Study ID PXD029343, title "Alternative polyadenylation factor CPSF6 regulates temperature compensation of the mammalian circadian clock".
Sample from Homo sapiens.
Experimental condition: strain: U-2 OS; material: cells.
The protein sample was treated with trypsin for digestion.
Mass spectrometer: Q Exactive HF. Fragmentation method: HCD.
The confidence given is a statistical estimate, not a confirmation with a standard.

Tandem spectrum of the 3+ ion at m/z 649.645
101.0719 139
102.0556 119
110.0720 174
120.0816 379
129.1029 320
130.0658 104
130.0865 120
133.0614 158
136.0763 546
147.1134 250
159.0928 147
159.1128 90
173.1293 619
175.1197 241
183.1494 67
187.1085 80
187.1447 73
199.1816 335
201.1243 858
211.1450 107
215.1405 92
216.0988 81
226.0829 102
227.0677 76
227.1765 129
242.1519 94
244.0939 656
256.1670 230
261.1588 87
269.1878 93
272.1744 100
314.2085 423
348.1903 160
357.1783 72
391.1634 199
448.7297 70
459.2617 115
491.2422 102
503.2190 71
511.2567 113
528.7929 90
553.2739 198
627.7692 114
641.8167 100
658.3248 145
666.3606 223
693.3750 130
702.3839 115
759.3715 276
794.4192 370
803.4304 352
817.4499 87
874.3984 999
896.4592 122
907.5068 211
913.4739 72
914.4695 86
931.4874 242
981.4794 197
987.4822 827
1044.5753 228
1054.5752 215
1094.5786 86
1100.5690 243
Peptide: QDLYM[Oxidation]WLSNSPHGPSAK 0.90
Modified residues: oxidation on M5 | Chemical formula: C86H127N23O27S | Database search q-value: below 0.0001 | Neutral mass: 1945.913 Da | Order not fixed by the main ion series: Q1-D2, Y4-L7, S8-S10, P11-H12, G13-A16
Labelled peaks: 101.07 [a1], 110.07 [imm H], 129.10 [y1-H2O], 130.09 [y1-NH3], 136.08 [imm Y], 147.11 [y1], 159.09 [imm W], 201.12 [y2-NH3], 216.10 [a2], 226.08 [b2-H2O], 227.07 [b2-NH3], 244.09 [b2], 357.18 [b3], 459.26 [y5], 491.24 [y10^2+], 503.22 [b4-NH3], 693.38 [y7], 981.48 [y10]
Likely also present: DQFLQLSQYR (2+, m/z 649.34): 175.12 [y1], 391.16 [b3], 553.27 [y4], 666.36 [y5], 794.42 [y6], 907.51 [y7], 1054.58 [y8]